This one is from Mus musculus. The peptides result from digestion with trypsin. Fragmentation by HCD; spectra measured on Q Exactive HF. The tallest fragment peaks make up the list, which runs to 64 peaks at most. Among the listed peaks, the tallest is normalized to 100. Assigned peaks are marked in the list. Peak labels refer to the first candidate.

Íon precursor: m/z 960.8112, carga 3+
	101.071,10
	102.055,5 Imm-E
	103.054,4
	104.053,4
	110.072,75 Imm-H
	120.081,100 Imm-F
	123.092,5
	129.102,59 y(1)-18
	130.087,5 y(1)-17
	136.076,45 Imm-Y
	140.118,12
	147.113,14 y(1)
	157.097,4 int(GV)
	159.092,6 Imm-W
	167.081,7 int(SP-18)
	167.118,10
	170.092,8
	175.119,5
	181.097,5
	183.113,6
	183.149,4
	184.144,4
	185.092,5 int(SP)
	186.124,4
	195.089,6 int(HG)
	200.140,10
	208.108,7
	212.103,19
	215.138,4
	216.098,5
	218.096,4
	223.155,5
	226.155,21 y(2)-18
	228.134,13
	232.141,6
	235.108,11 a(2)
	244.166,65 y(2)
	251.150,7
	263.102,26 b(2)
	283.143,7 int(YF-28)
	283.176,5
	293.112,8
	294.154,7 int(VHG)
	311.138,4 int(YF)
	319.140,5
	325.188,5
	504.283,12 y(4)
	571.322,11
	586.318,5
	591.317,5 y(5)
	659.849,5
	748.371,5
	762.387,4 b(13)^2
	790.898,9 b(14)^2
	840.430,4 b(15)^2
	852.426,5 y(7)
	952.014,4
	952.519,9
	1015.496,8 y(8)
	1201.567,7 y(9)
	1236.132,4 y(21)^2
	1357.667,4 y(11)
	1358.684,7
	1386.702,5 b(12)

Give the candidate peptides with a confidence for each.
FDFPDELRPAVVHGVWYFNSPYPK - secure